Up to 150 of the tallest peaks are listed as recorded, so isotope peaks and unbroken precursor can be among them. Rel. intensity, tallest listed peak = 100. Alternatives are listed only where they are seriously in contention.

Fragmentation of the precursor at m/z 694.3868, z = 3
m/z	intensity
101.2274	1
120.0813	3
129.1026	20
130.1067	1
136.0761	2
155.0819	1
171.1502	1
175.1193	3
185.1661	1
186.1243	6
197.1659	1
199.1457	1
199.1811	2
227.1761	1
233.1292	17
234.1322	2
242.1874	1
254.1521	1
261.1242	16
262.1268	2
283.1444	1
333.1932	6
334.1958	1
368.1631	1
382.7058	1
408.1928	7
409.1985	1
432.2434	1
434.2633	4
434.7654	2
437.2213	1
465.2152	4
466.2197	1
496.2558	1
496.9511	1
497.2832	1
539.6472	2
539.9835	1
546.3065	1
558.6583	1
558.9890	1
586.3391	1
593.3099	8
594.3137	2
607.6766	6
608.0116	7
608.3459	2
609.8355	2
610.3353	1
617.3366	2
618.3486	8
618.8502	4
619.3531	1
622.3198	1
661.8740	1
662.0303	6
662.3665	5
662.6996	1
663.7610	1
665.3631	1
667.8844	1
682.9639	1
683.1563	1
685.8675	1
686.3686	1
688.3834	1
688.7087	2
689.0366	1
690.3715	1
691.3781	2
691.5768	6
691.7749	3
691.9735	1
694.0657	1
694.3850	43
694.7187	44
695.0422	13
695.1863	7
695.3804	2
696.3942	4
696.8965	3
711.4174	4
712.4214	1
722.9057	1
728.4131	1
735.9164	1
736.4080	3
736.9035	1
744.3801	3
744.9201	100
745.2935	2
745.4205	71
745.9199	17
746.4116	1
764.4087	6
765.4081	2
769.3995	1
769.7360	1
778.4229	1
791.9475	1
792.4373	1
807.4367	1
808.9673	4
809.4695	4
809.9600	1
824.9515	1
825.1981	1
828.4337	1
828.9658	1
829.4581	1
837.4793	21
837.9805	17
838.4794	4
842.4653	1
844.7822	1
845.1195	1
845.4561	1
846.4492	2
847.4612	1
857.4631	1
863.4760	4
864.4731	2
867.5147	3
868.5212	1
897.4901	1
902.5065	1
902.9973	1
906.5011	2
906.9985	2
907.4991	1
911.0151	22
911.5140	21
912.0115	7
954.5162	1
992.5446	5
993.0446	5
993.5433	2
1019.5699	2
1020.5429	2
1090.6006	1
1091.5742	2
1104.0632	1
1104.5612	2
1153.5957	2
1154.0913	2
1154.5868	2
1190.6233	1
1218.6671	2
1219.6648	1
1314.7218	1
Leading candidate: PYFGKPGVPGVDRPPTQLR [very strong, 99%]
Chemical formula: C96H149N27O25
Calculated mass: 2080.1218 Da
Error: +8.1 ppm
Bonds covered: 11 of 18
Measured neutral mass: 2080.139 Da
Specificity: one end was not made by the enzyme
Ion assignments: 120.0813 is F immonium, 136.0761 is Y immonium, 155.0819 is internal PG, 175.1193 is y1, 186.1243 is internal GK, 233.1292 is a2, 234.1322 is a2 isotope, 254.1521 is internal PGV, 261.1242 is b2, 262.1268 is b2 isotope, 333.1932 is internal FGK, 334.1958 is internal FGK isotope, 368.1631 is internal YFG, 408.1928 is b3, 409.1985 is b3 isotope, 434.2633 is y7++, 434.7654 is y7++ isotope, 437.2213 is a4, 465.2152 is b4, 466.2197 is b4 isotope, 496.2558 is internal YFGK, 558.6583 is y16+++, 558.9890 is y16+++ isotope, 593.3099 is b5, 594.3137 is b5 isotope, 607.6766 is y17+++, 608.0116 is y17+++ isotope, 608.3459 is y17+++ 2nd isotope, 609.8355 is y11-NH3++, 610.3353 is y11-NH3++ isotope, 618.3486 is y11++, 618.8502 is y11++ isotope, 619.3531 is y11++ 2nd isotope, 662.0303 is y18+++, 662.3665 is y18+++ isotope, 662.6996 is y18+++ 2nd isotope, 667.8844 is y12++, 685.8675 is b13++, 686.3686 is b13++ isotope, 688.3834 is precursor-H2O+++, 688.7087 is precursor-NH3+++, 694.3850 is precursor+++, 694.7187 is precursor+++ isotope, 696.3942 is y13++, 696.8965 is y13++ isotope, 711.4174 is y6, 712.4214 is y6 isotope, 735.9164 is y14-H2O++, 736.4080 is y14-NH3++, 736.9035 is y14-NH3++ isotope, 744.9201 is y14++, 745.4205 is y14++ isotope, 745.9199 is y14++ 2nd isotope, 808.9673 is y15++, 809.4695 is y15++ isotope, 828.9658 is y16-NH3++, 837.4793 is y16++, 837.9805 is y16++ isotope, 838.4794 is y16++ 2nd isotope, 846.4492 is b8, 867.5147 is y7, 868.5212 is y7 isotope, 902.5065 is y17-NH3++, 911.0151 is y17++, 911.5140 is y17++ isotope, 912.0115 is y17++ 2nd isotope, 992.5446 is y18++, 993.0446 is y18++ isotope, 993.5433 is y18++ 2nd isotope, 1218.6671 is y11-NH3, 1219.6648 is y11-NH3 isotope

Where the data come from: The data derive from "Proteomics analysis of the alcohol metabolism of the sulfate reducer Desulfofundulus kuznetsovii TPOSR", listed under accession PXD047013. Sample organism: Desulfofundulus sp. TPOSR. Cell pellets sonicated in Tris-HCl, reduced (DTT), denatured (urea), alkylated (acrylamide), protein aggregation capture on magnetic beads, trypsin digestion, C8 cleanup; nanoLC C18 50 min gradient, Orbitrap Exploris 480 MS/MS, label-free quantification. Proteolysis was carried out with trypsin. Which instrument and fragmentation? Orbitrap Exploris 480 and HCD.